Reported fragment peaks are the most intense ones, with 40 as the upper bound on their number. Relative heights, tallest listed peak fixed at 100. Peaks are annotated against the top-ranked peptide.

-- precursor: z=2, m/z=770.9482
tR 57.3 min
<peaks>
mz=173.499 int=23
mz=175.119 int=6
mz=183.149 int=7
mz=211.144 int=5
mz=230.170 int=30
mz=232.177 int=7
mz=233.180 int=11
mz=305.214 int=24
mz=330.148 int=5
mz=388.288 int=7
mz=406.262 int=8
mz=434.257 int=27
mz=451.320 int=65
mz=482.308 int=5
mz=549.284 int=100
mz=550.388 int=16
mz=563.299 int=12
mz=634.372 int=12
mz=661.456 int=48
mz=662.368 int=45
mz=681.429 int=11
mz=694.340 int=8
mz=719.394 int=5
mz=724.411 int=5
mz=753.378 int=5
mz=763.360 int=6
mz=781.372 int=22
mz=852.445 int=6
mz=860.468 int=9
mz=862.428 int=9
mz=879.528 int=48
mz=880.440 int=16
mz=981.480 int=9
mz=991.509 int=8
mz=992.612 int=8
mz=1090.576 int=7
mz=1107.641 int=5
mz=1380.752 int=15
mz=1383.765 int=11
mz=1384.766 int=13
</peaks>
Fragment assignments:
m/z 451.320: y1 +K[TMTpro]
m/z 550.388: y2 +V
m/z 681.429: y3 +M
m/z 879.528: y5 +PT
m/z 992.612: y6 +I
m/z 1107.641: y7 +D
m/z 434.257: b1 +[TMTpro]-E
m/z 549.284: b2 +D
m/z 662.368: b3 +I
m/z 860.468: b5 +PT
m/z 991.509: b6 +M
m/z 1090.576: b7 +V
m/z 406.262: a1
m/z 634.372: a3
m/z 183.149: int(IP-CO)
m/z 211.144: int(IP)
m/z 330.148: int(PTM)
m/z 305.214: intact tag
Candidate peptides:
1. [TMTpro]-EDIPTMVK[TMTpro]: 99%
Mods: a TMTpro tag on the N-terminus and a TMTpro tag on K8
Formula: C56[13C]14H119N11[15N]4O20S
Precursor mass error: -0.6 ppm
Bond coverage: 6 of 7
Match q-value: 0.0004

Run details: The origin of the sample is Rattus norvegicus. Recorded for this sample: material: whole brain. Peptides were generated by digestion with trypsin. Which instrument and fragmentation? Orbitrap Fusion and HCD.